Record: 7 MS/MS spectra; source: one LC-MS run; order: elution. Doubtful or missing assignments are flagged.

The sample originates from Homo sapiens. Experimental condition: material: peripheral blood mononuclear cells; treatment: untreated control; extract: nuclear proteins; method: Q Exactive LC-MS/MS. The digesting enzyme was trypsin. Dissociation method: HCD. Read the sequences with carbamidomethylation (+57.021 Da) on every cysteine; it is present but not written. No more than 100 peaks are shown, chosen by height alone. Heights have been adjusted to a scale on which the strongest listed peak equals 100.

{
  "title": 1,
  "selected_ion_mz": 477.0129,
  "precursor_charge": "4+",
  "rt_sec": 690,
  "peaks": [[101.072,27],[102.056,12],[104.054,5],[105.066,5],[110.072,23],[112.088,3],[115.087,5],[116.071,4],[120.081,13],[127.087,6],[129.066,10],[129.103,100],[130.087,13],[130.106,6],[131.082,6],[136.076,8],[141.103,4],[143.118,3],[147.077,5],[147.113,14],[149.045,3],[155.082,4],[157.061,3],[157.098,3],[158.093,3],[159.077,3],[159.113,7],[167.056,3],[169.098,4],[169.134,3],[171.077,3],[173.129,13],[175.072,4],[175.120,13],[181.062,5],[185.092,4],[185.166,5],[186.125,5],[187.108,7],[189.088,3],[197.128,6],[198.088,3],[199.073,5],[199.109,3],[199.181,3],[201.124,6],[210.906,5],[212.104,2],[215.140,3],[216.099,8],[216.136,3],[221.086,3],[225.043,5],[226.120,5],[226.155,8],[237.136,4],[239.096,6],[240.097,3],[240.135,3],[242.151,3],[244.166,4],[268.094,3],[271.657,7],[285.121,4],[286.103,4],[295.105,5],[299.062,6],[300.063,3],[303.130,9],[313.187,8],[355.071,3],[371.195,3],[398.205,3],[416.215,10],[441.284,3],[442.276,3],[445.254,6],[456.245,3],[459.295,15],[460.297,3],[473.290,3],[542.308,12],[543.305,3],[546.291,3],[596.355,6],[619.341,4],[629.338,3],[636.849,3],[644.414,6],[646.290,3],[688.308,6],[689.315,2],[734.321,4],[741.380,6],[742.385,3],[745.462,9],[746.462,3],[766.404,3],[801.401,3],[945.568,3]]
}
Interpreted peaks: y1 (147.113), y4 (459.295), y6 (644.414), y7 (745.462), y9 (945.568), y9^2 (473.290), b2 (175.072), b3 (303.130), b4 (416.215), y1-H2O (129.103), y1-NH3 (130.087), y4-H2O (441.284), y12-NH3^2 (636.849), b2-H2O (157.061), b3-H2O (285.121), b3-NH3 (286.103), b4-H2O (398.205), a2 (147.077), immonium Q (101.072), y1-H2O iso1 (130.106), y4 iso1 (460.297), y7 iso1 (746.462)
Matches:
- SSQLLSQDTSLTGKPSKK | high, 90%
Monoisotopic mass: 1904.0215 Da
Taxon: Homo sapiens

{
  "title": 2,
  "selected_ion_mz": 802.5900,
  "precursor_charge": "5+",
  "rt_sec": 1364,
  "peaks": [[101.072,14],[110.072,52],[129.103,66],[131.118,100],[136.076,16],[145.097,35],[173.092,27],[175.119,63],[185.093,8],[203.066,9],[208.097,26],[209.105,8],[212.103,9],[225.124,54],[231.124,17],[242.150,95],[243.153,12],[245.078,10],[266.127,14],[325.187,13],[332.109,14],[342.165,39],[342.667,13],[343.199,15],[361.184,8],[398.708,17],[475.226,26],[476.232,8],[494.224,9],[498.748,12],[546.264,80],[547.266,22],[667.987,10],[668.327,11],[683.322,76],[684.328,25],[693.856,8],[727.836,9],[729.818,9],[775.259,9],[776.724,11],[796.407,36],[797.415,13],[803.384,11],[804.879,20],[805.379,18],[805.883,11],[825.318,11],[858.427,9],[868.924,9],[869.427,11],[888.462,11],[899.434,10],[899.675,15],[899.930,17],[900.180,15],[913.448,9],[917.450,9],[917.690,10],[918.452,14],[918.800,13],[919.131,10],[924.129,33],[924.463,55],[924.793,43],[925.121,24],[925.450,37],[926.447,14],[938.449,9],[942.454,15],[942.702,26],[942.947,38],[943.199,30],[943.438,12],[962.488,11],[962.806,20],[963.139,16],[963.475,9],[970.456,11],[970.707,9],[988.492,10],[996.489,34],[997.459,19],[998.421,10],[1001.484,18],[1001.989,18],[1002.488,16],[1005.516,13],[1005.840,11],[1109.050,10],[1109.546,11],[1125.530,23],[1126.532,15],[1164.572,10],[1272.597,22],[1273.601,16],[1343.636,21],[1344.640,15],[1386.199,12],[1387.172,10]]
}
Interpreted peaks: y1 (175.119), y3 (361.184), y4 (475.226), y5 (546.264), y6 (683.322), y6^2 (342.165), y7 (796.407), y7^2 (398.708), y9 (996.489), y9^2 (498.748), y10 (1125.530), y11 (1272.597), y12 (1343.636), y14^2 (804.879), y15^2 (868.924), y17^2 (1001.484), y17^3 (667.987), y19^2 (1109.050), y24^3 (924.129), b2 (242.150), b3 (343.199), y13-NH3^2 (727.836), y20-NH3^2 (1164.572), b2-NH3 (225.124), b3-H2O (325.187), internal TA-CO (145.097), internal TA (173.092), internal SD (203.066), internal HA (209.105), internal DE (245.078), internal HQ (266.127), internal SDE (332.109), internal SYKD (494.224), immonium Q (101.072), immonium H (110.072), immonium Y (136.076), b2 iso1 (243.153), y6^2 iso1 (342.667), y4 iso1 (476.232), y5 iso1 (547.266), y17^3 iso1 (668.327), y6 iso1 (684.328), y7 iso1 (797.415), y14^2 iso1 (805.379), y14^2 iso2 (805.883), y15^2 iso1 (869.427), y24^3 iso1 (924.463), y24^3 iso2 (924.793), y24^3 iso3 (925.121), y17^2 iso1 (1001.989), y17^2 iso2 (1002.488), y19^2 iso1 (1109.546), y10 iso1 (1126.532), y11 iso1 (1273.601), y12 iso1 (1344.640)
Matches:
- LQTASDESYKDPTNIQSKHQKHQAFEAELHANADR via the M+1 peak | low, 45%
- LQTASDESYKDPTN(deam)IQSKHQKHQAFEAELHANADR | very low, 30%
- LQTASDESYKDPTNIQ(deam)SKHQKHQAFEAELHANADR | very low, 15%
Taxon: Homo sapiens

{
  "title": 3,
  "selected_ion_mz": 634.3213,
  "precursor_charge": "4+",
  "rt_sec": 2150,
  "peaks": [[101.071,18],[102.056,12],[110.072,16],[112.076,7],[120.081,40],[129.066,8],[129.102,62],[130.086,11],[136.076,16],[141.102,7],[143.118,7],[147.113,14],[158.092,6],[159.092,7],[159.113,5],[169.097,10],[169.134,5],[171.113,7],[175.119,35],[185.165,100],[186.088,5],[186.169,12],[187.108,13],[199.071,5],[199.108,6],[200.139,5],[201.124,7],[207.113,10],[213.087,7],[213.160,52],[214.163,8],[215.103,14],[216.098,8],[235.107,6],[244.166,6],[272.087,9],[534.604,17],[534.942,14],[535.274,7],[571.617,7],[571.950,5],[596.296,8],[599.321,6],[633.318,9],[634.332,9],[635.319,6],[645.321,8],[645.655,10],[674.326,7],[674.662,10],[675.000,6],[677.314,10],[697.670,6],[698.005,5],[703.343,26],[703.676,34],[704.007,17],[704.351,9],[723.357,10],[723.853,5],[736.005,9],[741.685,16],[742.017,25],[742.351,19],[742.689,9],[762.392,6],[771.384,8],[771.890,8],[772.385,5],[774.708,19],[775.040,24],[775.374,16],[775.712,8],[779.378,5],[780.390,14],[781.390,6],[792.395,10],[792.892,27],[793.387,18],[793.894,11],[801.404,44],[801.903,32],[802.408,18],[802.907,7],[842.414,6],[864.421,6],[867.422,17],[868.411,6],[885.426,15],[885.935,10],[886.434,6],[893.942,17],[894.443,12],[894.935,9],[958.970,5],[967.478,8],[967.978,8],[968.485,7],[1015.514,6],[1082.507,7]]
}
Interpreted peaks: y1 (175.119), y14^2 (801.404), y14^3 (534.604), y16^2 (893.942), y16^3 (596.296), y17^2 (967.478), y17^3 (645.321), y18^3 (674.326), y19^3 (703.343), y20^3 (741.685), y21^3 (774.708), b2 (213.160), y1-NH3 (158.092), y14-H2O^2 (792.395), y14-NH3^2 (792.892), y16-NH3^2 (885.426), y17-NH3^2 (958.970), a2 (185.165), internal PT-CO (171.113), internal GQ (186.088), internal VD-CO (187.108), internal PT (199.108), internal SF-CO (207.113), internal VD (215.103), internal SF (235.107), immonium Q (101.071), immonium E (102.056), immonium F (120.081), a2 iso1 (186.169), b2 iso1 (214.163), y14^3 iso1 (534.942), y14^3 iso2 (535.274), y17^3 iso1 (645.655), y18^3 iso1 (674.662), y18^3 iso2 (675.000), y19^3 iso1 (703.676), y19^3 iso2 (704.007), y20^3 iso1 (742.017), y20^3 iso2 (742.351), y20^3 iso3 (742.689), y21^3 iso1 (775.040), y21^3 iso2 (775.374), y21^3 iso3 (775.712), y14-NH3^2 iso1 (793.387), y14-NH3^2 iso2 (793.894), y14^2 iso1 (801.903), y14^2 iso2 (802.408), y14^2 iso3 (802.907), y16-NH3^2 iso1 (885.935), y16-NH3^2 iso2 (886.434), y16^2 iso1 (894.443), y17^2 iso1 (967.978), y17^2 iso2 (968.485)
Matches:
- VLVDSSFGQPTTQGEARREEATR | high, 90%
Monoisotopic mass: 2533.2521 Da
Taxon: Homo sapiens

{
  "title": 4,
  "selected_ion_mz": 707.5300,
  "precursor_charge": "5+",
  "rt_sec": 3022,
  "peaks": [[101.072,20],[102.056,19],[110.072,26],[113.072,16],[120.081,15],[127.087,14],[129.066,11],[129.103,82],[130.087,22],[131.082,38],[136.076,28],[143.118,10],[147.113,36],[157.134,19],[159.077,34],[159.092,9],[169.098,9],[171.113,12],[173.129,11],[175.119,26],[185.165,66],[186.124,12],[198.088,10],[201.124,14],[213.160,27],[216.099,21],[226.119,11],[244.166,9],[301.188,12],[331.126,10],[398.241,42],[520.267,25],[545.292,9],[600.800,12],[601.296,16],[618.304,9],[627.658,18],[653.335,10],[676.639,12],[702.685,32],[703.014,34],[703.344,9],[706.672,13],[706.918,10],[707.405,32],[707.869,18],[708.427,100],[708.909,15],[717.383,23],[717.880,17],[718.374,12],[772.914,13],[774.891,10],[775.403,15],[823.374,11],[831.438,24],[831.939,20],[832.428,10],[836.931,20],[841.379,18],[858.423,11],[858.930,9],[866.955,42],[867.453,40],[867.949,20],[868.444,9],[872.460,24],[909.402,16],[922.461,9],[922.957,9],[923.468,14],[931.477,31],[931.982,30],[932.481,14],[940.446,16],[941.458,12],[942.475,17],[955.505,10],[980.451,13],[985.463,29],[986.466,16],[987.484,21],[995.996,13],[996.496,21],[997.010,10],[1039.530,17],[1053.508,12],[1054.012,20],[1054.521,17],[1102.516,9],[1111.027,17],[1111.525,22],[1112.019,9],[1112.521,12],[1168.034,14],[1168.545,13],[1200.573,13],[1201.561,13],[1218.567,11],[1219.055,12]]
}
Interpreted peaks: y1 (147.113), y11^2 (717.383), y12^2 (774.891), y13^2 (831.438), y14^2 (866.955), y15^2 (931.477), y16^2 (995.996), y17^2 (1053.508), y17^3 (702.685), y18^2 (1111.027), y19^2 (1168.034), y20^2 (1218.567), b2 (159.077), b4 (331.126), y1-H2O (129.103), y1-NH3 (130.087), y15-H2O^2 (922.461), y16-NH3^2 (987.484), y18-NH3^2 (1102.516), a2 (131.082), immonium Q (101.072), immonium E (102.056), y17^3 iso1 (703.014), y17^3 iso2 (703.344), y11^2 iso1 (717.880), y13^2 iso1 (831.939), y14^2 iso1 (867.453), y14^2 iso2 (867.949), y14^2 iso3 (868.444), y15-H2O^2 iso1 (922.957), y15^2 iso1 (931.982), y15^2 iso2 (932.481), y16^2 iso1 (996.496), y17^2 iso1 (1054.012), y17^2 iso2 (1054.521), y18^2 iso1 (1111.525), y18^2 iso2 (1112.019), y18^2 iso3 (1112.521), y19^2 iso1 (1168.545)
Matches:
- ASN(deam)GNARPETVTNDDEEALDEETKRRDQMIK | high, 85%
- anything else | very low, 15%
Monoisotopic mass: 3532.6336 Da
Taxon: Homo sapiens

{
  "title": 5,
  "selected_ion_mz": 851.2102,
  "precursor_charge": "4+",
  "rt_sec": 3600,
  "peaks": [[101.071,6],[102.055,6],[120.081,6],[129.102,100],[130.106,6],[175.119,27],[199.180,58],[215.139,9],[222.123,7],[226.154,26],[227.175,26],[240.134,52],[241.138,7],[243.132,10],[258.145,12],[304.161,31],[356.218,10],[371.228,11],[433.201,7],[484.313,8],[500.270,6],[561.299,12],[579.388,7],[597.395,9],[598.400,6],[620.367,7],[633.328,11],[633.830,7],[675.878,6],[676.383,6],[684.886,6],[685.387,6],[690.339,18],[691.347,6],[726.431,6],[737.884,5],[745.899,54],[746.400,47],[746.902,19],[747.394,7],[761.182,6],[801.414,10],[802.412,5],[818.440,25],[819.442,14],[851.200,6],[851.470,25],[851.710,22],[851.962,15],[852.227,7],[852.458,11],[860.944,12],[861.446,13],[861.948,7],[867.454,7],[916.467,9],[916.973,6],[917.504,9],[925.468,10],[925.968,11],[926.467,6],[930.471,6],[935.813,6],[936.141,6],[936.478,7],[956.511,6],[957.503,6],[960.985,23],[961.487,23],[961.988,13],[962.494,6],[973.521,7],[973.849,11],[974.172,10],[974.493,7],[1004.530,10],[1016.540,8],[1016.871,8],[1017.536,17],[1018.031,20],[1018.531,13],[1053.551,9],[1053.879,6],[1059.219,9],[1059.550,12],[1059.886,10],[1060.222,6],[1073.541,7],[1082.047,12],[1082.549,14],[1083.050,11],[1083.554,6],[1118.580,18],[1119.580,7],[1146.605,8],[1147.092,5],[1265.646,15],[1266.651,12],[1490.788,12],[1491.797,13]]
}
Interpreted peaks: y1 (175.119), y2 (304.161), y3 (433.201), y4 (561.299), y5 (690.339), y6 (818.440), y7 (917.504), y8 (1004.530), y9 (1118.580), y10 (1265.646), y10^2 (633.328), y12 (1490.788), y12^2 (745.899), y14^2 (860.944), y15^2 (925.468), y16^2 (960.985), y17^2 (1017.536), y18^2 (1082.047), y23^3 (935.813), y26^3 (1059.219), b2 (227.175), b3 (356.218), b4 (484.313), b5 (597.395), b6 (726.431), b10^2 (620.367), b11^2 (684.886), b16^2 (956.511), y6-NH3 (801.414), y15-H2O^2 (916.467), y18-NH3^2 (1073.541), b5-H2O (579.388), b11-H2O^2 (675.878), b11-NH3^2 (676.383), a2 (199.180), internal LE-CO (215.139), internal PK (226.154), internal EK-H2O (240.134), internal LE (243.132), internal EK (258.145), internal LEK (371.228), internal EKIE (500.270), immonium Q (101.071), immonium E (102.055), immonium F (120.081), internal EK-H2O iso1 (241.138), b5 iso1 (598.400), y10^2 iso1 (633.830), b11^2 iso1 (685.387), y5 iso1 (691.347), y12^2 iso1 (746.400), y12^2 iso2 (746.902), y6-NH3 iso1 (802.412), y6 iso1 (819.442), y14^2 iso1 (861.446), y14^2 iso2 (861.948), y15-H2O^2 iso1 (916.973), y15^2 iso1 (925.968), y15^2 iso2 (926.467), y23^3 iso1 (936.141), y23^3 iso2 (936.478), y16^2 iso1 (961.487), y16^2 iso2 (961.988), y16^2 iso3 (962.494), y17^2 iso1 (1018.031), y17^2 iso2 (1018.531), y26^3 iso1 (1059.550), y26^3 iso2 (1059.886), y26^3 iso3 (1060.222), y18^2 iso1 (1082.549), y18^2 iso2 (1083.050), y18^2 iso3 (1083.554), y9 iso1 (1119.580), y10 iso1 (1266.651), y12 iso1 (1491.797)
Matches:
- LLEKIEEKQKELAETEPKFNSVKEKEER | very high, 99%
Monoisotopic mass: 3400.8090 Da
Taxon: Homo sapiens

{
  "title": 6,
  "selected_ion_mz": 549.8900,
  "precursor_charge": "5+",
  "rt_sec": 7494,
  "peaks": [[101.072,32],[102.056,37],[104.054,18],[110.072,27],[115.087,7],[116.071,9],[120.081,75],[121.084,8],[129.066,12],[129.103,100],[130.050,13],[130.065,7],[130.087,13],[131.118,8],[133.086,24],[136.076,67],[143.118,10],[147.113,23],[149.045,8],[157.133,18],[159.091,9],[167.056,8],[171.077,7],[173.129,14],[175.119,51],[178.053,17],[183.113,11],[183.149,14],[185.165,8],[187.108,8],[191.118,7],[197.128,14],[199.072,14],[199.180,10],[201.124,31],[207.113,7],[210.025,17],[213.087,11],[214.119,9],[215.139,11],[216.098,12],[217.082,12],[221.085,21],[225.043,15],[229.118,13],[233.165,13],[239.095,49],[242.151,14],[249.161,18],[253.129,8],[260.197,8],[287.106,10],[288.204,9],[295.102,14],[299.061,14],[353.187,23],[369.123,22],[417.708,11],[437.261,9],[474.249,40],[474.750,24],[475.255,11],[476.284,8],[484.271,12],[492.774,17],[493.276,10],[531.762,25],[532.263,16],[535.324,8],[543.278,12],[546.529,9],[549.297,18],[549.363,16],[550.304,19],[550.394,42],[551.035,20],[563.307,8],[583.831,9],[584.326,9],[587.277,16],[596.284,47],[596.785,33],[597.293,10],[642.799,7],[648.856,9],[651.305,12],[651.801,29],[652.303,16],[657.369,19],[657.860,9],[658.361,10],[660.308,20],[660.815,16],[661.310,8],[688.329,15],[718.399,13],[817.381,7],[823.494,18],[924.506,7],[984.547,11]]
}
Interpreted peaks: y1 (175.119), y6^2 (353.187), y7^2 (417.708), y8^2 (474.249), y9^2 (531.762), y10^2 (596.284), y11^2 (660.308), b8 (984.547), b8^2 (492.774), y6-NH3 (688.329), y7-NH3 (817.381), y10-H2O^2 (587.277), y11-H2O^2 (651.305), y11-NH3^2 (651.801), b8-NH3^2 (484.271), b10-H2O^2 (583.831), b10-NH3^2 (584.326), immonium Q (101.072), immonium E (102.056), y8^2 iso1 (474.750), y8^2 iso2 (475.255), b8^2 iso1 (493.276), y9^2 iso1 (532.263), y10^2 iso1 (596.785), y11-NH3^2 iso1 (652.303), y11^2 iso1 (660.815)
Matches:
- KIRELESQISELQEDLESERASR | high, 90%
Monoisotopic mass: 2744.3941 Da
Taxon: Homo sapiens

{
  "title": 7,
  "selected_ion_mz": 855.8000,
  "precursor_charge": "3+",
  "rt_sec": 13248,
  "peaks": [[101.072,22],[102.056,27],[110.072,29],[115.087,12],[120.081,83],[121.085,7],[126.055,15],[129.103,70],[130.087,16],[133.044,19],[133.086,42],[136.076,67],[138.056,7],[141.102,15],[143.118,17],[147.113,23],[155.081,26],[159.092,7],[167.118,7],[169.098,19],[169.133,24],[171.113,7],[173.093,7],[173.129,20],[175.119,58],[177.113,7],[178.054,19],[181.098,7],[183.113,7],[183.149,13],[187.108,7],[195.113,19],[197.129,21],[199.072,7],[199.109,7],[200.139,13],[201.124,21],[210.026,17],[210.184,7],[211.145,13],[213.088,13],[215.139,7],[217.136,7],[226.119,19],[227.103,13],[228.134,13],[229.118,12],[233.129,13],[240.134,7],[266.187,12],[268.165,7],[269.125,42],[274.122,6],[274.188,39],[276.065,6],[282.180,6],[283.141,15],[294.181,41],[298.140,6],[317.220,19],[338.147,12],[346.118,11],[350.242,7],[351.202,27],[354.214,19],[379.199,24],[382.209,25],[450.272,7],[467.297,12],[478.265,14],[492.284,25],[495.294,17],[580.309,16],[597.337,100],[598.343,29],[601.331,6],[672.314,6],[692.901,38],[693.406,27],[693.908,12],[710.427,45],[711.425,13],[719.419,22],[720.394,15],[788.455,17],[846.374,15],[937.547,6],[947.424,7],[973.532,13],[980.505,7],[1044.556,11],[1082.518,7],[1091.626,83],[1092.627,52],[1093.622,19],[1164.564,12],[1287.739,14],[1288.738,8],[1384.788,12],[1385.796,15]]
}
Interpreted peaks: y1 (175.119), y2 (274.188), y5 (597.337), y6 (710.427), y8 (937.547), y10 (1091.626), y12 (1287.739), y13 (1384.788), y13^2 (692.901), b2 (227.103), b10 (1082.518), y5-NH3 (580.309), b4-H2O (379.199), b5-H2O (492.284), b7-H2O (719.419), b7-NH3 (720.394), b11-NH3 (1164.564), a1 (102.056), a2 (199.109), internal PGL (268.165), internal PGN (269.125), internal VPP (294.181), internal CAN (346.118), internal PVPG (351.202), internal ANVP (382.209), internal PGLIN (495.294), immonium C(cam) (133.044), y5 iso1 (598.343), y13^2 iso1 (693.406), y13^2 iso2 (693.908), y6 iso1 (711.425), y10 iso1 (1092.627), y10 iso2 (1093.622), y12 iso1 (1288.738), y13 iso1 (1385.796)
Matches:
- EPGLINLCANVPPVPGNILPPEVR | high, 90%
Monoisotopic mass: 2564.3785 Da
Taxon: Homo sapiens